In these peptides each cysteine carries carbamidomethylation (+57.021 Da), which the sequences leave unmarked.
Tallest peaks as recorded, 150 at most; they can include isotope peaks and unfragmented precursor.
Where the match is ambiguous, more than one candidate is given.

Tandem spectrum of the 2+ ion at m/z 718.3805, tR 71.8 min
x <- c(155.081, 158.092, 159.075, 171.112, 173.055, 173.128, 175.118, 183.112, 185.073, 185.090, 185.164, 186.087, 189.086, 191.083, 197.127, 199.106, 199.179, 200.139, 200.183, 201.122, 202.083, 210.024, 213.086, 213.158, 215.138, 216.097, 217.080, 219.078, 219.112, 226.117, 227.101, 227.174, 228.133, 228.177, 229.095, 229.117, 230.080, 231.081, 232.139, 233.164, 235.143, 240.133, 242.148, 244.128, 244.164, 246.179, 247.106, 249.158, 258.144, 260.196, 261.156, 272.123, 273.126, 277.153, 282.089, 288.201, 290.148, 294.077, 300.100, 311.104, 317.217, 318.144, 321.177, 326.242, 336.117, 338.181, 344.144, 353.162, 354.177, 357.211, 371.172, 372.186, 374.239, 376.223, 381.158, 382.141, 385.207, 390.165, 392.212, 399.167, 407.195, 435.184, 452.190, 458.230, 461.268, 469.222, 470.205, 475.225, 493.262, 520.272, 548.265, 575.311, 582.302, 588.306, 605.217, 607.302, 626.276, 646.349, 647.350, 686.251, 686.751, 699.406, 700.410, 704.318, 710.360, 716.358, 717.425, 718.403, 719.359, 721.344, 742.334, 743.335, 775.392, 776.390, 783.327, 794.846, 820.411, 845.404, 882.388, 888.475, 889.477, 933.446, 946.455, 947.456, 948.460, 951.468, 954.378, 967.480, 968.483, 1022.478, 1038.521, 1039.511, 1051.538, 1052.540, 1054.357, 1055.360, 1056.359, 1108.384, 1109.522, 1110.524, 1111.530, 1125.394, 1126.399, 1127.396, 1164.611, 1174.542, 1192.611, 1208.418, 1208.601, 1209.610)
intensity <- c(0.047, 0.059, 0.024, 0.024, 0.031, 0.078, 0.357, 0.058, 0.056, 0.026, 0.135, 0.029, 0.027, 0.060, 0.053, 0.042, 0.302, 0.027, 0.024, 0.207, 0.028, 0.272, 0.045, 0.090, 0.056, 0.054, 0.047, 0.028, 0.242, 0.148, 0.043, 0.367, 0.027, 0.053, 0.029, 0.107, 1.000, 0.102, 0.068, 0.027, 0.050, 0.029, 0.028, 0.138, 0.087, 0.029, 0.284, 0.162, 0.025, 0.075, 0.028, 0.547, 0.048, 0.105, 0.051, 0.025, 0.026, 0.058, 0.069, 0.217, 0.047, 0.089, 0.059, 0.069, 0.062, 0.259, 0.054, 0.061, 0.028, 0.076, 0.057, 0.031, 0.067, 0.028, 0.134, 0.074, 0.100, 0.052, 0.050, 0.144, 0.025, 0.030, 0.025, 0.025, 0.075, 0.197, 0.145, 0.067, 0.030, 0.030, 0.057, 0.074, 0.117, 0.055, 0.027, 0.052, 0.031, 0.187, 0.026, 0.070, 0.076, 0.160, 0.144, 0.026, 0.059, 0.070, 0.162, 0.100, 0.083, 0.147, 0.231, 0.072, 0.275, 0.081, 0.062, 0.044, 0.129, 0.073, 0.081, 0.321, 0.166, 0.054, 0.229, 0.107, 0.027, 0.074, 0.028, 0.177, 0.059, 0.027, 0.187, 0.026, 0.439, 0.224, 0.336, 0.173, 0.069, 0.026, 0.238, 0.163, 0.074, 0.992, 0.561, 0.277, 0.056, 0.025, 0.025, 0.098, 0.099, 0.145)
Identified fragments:
ion	m/z
b2	173.055
a3	244.128
y2	246.179
b3	272.123
b3 isotope	273.126
y3	317.217
y4-NH3	357.211
y4	374.239
b4	385.207
y5	461.268
a5	520.272
b5	548.265
y6	575.311
y7	646.349
y7 isotope	647.350
y8	775.392
y8 isotope	776.390
y9	888.475
y9 isotope	889.477
y10	1051.538
y10 isotope	1052.540
y11	1164.611
Best match: GDVIYIEANSGAVK
Confidence in the match: almost certain, 99%
Formula: C63H102N16O22
Calculated monoisotopic mass: 1434.7355 Da
Precursor error: +7.6 ppm
Backbone bonds with an ion: 11 of 13
Precursor neutral mass: 1434.746 Da
Order not fixed by the main ion series: G1-D2, V13-K14

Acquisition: Proteolysis was carried out with trypsin. Spectrometer: Q Exactive.